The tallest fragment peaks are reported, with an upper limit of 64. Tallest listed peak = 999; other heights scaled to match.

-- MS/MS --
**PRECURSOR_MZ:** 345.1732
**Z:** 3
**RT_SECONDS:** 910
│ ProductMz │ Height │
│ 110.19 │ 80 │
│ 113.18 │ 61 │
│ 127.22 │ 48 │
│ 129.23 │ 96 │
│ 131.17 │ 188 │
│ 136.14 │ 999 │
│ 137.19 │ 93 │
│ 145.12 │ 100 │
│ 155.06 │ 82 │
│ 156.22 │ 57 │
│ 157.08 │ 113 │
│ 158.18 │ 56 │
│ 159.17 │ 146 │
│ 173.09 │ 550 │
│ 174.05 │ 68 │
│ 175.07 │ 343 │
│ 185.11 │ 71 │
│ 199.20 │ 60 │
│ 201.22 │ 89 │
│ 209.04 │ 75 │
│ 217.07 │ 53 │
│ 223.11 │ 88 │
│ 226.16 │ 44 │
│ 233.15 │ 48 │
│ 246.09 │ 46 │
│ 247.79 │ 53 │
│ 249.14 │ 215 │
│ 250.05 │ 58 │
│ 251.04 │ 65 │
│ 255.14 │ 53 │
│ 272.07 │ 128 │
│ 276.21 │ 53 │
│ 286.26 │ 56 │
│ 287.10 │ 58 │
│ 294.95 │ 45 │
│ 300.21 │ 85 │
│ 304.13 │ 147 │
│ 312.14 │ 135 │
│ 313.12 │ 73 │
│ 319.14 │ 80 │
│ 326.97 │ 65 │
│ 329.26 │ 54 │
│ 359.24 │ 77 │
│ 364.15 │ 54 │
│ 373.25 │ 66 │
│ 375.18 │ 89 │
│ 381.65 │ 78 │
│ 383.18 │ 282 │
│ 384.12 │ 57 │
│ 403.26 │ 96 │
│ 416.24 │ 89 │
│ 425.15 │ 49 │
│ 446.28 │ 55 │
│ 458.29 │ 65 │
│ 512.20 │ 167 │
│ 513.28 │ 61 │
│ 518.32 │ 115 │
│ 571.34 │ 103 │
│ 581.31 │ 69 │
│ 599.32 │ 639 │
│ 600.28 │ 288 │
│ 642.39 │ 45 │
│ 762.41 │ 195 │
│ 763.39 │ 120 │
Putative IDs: {"ASLYSEAHR": "firm"}
Chemical formula: C44H68N14O15; Mass error: -1.0 ppm; Intensity explained: 49%; Bond coverage: 7 of 8; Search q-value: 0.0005; Neutral mass: 1032.498 Da
Ions assigned:
* 110.19 = immonium H
* 136.14 = immonium Y
* 157.08 = y1-H2O
* 159.17 = b2
* 175.07 = y1
* 272.07 = b3
* 300.21 = y5^2+
* 312.14 = y2
* 381.65 = y6^2+
* 383.18 = y3
* 384.12 = y3 M+1
* 512.20 = y4
* 513.28 = y4 M+1
* 599.32 = y5
* 600.28 = y5 M+1
* 762.41 = y6
* 763.39 = y6 M+1

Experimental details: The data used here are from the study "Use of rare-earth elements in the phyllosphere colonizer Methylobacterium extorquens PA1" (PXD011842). Source species: Methylorubrum extorquens PA1. Sample conditions: strain: PA1; material: bacterial cells. Enzyme: trypsin. These are HCD spectra acquired on Orbitrap Fusion. Fragment masses are of low resolution, good to about 0.5 m/z.